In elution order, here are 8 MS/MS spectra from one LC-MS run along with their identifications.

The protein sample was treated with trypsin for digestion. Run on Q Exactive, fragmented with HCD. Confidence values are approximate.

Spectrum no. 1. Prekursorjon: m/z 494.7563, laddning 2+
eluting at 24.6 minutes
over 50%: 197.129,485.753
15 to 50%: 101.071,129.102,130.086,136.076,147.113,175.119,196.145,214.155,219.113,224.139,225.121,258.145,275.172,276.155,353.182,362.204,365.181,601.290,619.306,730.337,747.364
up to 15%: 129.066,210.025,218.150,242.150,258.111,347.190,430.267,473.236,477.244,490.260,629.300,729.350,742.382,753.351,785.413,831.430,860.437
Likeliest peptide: QLQEQSGAK (prob. 99%)
Chemical formula: C40H69N13O16
Intensity explained: 69%
Precursor neutral mass: 987.498 Da
Identified fragments:
101.071	a1
129.066	internal GA
129.102	y1-H2O
130.086	y1-NH3
147.113	y1
214.155	a2
218.150	y2
224.139	b2-H2O
225.121	b2-NH3
242.150	b2
258.111	internal QE
258.145	y3-NH3
275.172	y3
353.182	b3-NH3
362.204	y4
365.181	y7-H2O²⁺
473.236	y5-NH3
485.753	prec-H2O²⁺
490.260	y5
601.290	y6-H2O
619.306	y6
729.350	y7-H2O
730.337	y7-NH3
747.364	y7
753.351	b7-H2O

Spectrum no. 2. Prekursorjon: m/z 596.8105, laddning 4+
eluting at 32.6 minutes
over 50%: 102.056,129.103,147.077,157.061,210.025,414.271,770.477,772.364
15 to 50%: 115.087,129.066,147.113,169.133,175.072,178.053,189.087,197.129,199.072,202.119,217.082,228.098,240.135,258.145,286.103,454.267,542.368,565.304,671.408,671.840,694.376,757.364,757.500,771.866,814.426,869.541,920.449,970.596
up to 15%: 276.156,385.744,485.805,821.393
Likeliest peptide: SSEPVKEPSTDEQTVVEKPAVK (prob. 90%)
Chemical formula: C102H170N26O39
Intensity explained: 71%
Precursor neutral mass: 2383.213 Da
Identified fragments:
102.056	immonium E
129.103	y1-H2O
147.077	a2
147.113	y1
157.061	b2-H2O
169.133	internal PV-CO
175.072	b2
189.087	internal ST
197.129	internal PV
199.072	internal SE-H2O
217.082	internal SE
240.135	internal KE-H2O
258.145	internal KE
286.103	b3-H2O
385.744	y7²⁺
414.271	y4
454.267	internal EPVK
485.805	y9²⁺
542.368	y5
671.408	y6
694.376	y19³⁺
757.364	b7
770.477	y7
814.426	y15²⁺
869.541	y8
970.596	y9

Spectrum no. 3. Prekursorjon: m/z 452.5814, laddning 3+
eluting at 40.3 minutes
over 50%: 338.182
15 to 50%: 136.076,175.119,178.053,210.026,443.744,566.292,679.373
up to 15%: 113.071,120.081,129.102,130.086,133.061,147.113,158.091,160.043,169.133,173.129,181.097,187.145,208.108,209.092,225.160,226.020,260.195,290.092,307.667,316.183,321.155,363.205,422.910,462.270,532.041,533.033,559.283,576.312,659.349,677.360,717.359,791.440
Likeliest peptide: KAYVNTLIDYR (prob. 99%)
Chemical formula: C62H98N16O18
Intensity explained: 54%
Precursor neutral mass: 1354.722 Da
Identified fragments:
136.076	immonium Y
158.091	y1-NH3
175.119	y1
321.155	y2-NH3
338.182	y2
363.205	b3
462.270	b4
559.283	b5-NH3
566.292	y4
576.312	b5
659.349	b6-H2O
677.360	b6
679.373	y5

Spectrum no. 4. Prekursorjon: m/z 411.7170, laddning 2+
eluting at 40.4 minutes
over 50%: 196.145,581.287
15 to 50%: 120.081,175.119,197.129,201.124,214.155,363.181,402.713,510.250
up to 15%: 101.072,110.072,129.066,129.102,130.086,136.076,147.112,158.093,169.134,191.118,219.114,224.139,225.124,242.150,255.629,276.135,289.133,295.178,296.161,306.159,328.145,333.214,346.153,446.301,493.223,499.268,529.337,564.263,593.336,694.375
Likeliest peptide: QIAFGMR (prob. 99%)
Chemical formula: C36H59N11O9S
Intensity explained: 70%
Precursor neutral mass: 821.419 Da
Identified fragments:
101.072	a1
120.081	immonium F
158.093	y1-NH3
175.119	y1
191.118	internal AF-CO
214.155	a2
219.114	internal AF
224.139	b2-H2O
225.124	b2-NH3
242.150	b2
255.629	y4²⁺
276.135	internal AFG
289.133	y2-NH3
295.178	b3-H2O
296.161	b3-NH3
306.159	y2
346.153	y3-NH3
363.181	y3
402.713	prec-H2O²⁺
493.223	y4-NH3
499.268	b5-H2O
510.250	y4
564.263	y5-NH3
581.287	y5
694.375	y6

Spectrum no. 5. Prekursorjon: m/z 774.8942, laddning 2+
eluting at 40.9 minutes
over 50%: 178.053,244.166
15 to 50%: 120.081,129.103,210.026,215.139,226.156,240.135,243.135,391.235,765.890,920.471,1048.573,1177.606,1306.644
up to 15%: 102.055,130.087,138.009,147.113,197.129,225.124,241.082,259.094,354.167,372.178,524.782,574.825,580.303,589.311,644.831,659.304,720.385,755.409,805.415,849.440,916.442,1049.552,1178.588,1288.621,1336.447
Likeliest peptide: EIEEKAEELSFPK (prob. 99%)
Chemical formula: C69H109N15O25
Intensity explained: 74%
Precursor neutral mass: 1547.774 Da
Identified fragments:
102.055	a1
120.081	immonium F
129.103	y1-H2O
130.087	y1-NH3
147.113	y1
215.139	a2
225.124	b2-H2O
226.156	y2-H2O
241.082	internal EE-H2O
243.135	b2
244.166	y2
259.094	internal EE
354.167	b3-H2O
372.178	b3
391.235	y3
524.782	y9²⁺
580.303	y10-H2O²⁺
589.311	y10²⁺
644.831	y11-H2O²⁺
720.385	y6
765.890	prec-H2O²⁺
849.440	y7
920.471	y8
1048.573	y9
1177.606	y10
1288.621	y11-H2O
1306.644	y11

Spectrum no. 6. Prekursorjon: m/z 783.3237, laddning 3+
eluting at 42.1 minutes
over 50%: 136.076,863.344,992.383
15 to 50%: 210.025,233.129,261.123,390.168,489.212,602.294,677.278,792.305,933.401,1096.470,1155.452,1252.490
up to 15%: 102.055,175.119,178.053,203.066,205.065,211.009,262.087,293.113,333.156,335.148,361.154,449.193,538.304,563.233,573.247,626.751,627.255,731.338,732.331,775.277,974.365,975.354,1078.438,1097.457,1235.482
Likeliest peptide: M(+15.99)GGVQLESDYPYEADNNNC(+57.02)R (prob. 99%)
Chemical formula: C95H142N28O38S2
Intensity explained: 91%
Precursor neutral mass: 2346.949 Da
Identified fragments:
102.055	immonium E
136.076	immonium Y
175.119	y1
203.066	internal SD
205.065	b2
233.129	internal YP-CO
261.123	internal YP
262.087	b3
293.113	internal YE
333.156	a4
335.148	y2
361.154	b4
390.168	internal PYE
449.193	y3
489.212	b5
563.233	y4
602.294	b6
626.751	y10²⁺
627.255	y10²⁺ isotope
677.278	y5
731.338	b7
775.277	y6-NH3
792.305	y6
863.344	y7
933.401	b9
974.365	y8-H2O
975.354	y8-NH3
992.383	y8
1078.438	b10-H2O
1096.470	b10
1155.452	y9
1235.482	y10-NH3
1252.490	y10

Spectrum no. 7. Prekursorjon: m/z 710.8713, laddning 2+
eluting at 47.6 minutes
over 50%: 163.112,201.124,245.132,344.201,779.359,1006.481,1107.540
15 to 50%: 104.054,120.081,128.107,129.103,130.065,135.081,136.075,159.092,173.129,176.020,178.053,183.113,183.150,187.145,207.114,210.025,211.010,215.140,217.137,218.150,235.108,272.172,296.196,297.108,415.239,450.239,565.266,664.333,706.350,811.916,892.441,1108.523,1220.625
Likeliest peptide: VTLTNIDVDTMAK (prob. 99%)
Chemical formula: C60H105N15O22S
Intensity explained: 47%
Precursor neutral mass: 1419.728 Da
Identified fragments:
104.054	immonium M
129.103	y1-H2O
173.129	a2
183.113	b2-H2O
187.145	internal TL-CO
201.124	b2
215.140	internal TL
218.150	y2
296.196	b3-H2O
450.239	y4
565.266	y5
664.333	y6
779.359	y7
892.441	y8
1006.481	y9
1107.540	y10
1220.625	y11

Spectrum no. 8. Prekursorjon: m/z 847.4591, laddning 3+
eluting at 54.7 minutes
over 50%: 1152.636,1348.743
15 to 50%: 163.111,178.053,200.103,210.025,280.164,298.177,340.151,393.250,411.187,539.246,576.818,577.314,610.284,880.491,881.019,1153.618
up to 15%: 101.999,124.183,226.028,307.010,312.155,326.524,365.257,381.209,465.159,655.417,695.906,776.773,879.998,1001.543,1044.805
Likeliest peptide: (-17.03)-QEVAQAATPLSIPVPEGVDKPVSPK (prob. 90%)
Chemical formula: C114H186N28O37
Intensity explained: 58%
Precursor neutral mass: 2539.355 Da
Identified fragments:
200.103	internal AQ
280.164	internal PLS-H2O
298.177	internal PLS
312.155	a3
340.151	b3
411.187	b4
539.246	b5
576.818	y11²⁺
577.314	y11²⁺ isotope
610.284	b6
655.417	y6
879.998	y17²⁺
1152.636	y11
1348.743	y13